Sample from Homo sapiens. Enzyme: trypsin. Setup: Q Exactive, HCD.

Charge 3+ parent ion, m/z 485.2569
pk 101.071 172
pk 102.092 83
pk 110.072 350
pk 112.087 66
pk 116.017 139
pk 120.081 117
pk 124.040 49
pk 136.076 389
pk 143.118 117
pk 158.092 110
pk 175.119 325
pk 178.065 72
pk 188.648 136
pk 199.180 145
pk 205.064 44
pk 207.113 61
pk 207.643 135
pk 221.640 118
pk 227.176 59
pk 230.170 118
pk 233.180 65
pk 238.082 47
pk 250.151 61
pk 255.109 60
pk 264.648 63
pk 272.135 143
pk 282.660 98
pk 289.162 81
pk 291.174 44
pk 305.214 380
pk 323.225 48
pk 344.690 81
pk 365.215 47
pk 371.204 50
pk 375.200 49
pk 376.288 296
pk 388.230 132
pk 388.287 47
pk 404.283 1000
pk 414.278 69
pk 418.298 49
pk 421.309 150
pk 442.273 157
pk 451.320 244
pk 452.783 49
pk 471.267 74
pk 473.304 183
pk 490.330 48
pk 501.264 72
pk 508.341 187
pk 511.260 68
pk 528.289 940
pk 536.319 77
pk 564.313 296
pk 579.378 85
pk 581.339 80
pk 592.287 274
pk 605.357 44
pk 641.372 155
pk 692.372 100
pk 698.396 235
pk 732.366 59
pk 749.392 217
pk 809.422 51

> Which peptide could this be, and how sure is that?
[TMTpro]-VC[Carbamidomethyl]QGIGM[Oxidation]VNR
Confidence: secure
Next best: -

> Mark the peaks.
m/z 404.283: b1
m/z 528.289: y5-CH4SO
m/z 305.214: cleaved tag
m/z 175.119: y1
m/z 376.288: a1
m/z 564.313: b2
m/z 592.287: y5
m/z 698.396: y7-CH4SO
m/z 749.392: b4
m/z 101.071: imm(Q)
m/z 641.372: y6-CH4SO
m/z 272.135: y2-NH3
m/z 388.230: y3
m/z 158.092: y1-NH3
m/z 692.372: b3
m/z 289.162: y2
m/z 536.319: a2
m/z 471.267: y4-CH4SO
m/z 112.087: imm(R-NH3)
m/z 732.366: b4-NH3
m/z 371.204: y3-NH3

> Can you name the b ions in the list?
b1, b2, b3 and b4.